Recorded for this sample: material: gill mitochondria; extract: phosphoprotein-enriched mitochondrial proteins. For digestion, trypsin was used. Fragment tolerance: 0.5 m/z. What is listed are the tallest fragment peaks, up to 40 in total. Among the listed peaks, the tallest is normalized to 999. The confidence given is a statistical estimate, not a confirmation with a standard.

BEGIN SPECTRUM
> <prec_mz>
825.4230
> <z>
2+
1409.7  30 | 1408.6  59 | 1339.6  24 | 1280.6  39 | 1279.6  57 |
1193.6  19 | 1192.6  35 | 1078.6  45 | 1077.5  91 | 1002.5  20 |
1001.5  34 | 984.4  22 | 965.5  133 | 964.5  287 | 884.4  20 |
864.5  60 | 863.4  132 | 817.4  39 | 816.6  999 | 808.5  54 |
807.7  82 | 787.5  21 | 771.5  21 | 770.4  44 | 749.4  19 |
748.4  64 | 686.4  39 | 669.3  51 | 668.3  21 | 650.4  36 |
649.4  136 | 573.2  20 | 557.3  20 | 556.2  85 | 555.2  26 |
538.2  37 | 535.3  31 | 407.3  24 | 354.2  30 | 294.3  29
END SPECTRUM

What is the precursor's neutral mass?
1648.831 Da, which is the difference m/z − 1.00728 multiplied by 2.

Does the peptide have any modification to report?
The answer is no.

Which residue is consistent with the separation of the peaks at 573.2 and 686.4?
The difference is 113.2, which corresponds to leucine or isoleucine (L/I), residue mass 113.1.

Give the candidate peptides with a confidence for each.
1) QLESDITDVNQIFK 0.99

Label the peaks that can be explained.
294.3 = y2, 354.2 = b3-NH3, 407.3 = y3, 535.3 = y4, 555.2 = b5-H2O, 556.2 = b5-NH3, 557.3 = b5-NH3 13C, 573.2 = b5, 649.4 = y5, 650.4 = y5 13C, 668.3 = b6-H2O, 669.3 = b6-NH3, 686.4 = b6, 748.4 = y6, 749.4 = y6 13C, 770.4 = b7-NH3, 771.5 = b7-NH3 13C, 787.5 = b7, 816.6 = p-H2O²⁺, 863.4 = y7, 864.5 = y7 13C, 884.4 = b8-H2O, 964.5 = y8, 965.5 = y8 13C, 984.4 = b9-NH3, 1001.5 = b9, 1002.5 = b9 13C, 1077.5 = y9, 1078.6 = y9 13C, 1192.6 = y10, 1193.6 = y10 13C, 1279.6 = y11, 1280.6 = y11 13C, 1339.6 = b12-NH3, 1408.6 = y12, 1409.7 = y12 13C

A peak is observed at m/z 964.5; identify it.
The peak at m/z 964.5 belongs to y8, i.e. the last 8 residues (TDVNQIFK), charge 1+.

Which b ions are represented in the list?
b5, b6, b7 and b9.

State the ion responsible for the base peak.
You are looking at p-H2O²⁺ at m/z 816.6, which corresponds to the whole peptide after loss of water.

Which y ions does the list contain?
y2, y3, y4, y5, y6, y7, y8, y9, y10, y11 and y12.